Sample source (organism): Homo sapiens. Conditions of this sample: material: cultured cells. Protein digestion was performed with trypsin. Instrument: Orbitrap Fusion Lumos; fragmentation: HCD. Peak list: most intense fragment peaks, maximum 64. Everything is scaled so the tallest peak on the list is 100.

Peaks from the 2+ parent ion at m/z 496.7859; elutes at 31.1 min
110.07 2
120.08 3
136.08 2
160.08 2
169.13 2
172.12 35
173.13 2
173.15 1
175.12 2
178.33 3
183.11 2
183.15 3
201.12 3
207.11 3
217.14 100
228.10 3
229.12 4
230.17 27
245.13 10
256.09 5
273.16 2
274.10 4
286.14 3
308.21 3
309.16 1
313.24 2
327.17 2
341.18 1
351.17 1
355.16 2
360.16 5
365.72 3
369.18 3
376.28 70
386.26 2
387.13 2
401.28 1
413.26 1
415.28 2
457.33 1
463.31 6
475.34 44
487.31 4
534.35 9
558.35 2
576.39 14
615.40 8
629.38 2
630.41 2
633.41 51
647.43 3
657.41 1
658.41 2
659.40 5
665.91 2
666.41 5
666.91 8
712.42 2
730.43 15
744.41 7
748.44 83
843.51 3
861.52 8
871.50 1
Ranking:
- MLDGTVK[TMT6plex] | firm
Chemical formula: C40[13C]4H78N9[15N]O13S | Theoretical neutral mass: 991.5575 Da | Error: -0.3 ppm | Matched intensity: 77% | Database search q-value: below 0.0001 | Taxon: Homo sapiens
Assignments:
173.13 internal TV-CO
183.11 internal TV-H2O
201.12 internal TV
217.14 a2+
229.12 internal LD
230.17 tag ion
245.13 b2+
256.09 internal DGT-H2O
274.10 internal DGT
286.14 internal LDG
308.21 y4-H2O++
360.16 b3+
365.72 y5-H2O++
376.28 y1+
457.33 y2-H2O+
475.34 y2+
576.39 y3+
615.40 y4-H2O+
633.41 y4+
730.43 y5-H2O+
748.44 y5+
843.51 y6-H2O+
861.52 y6+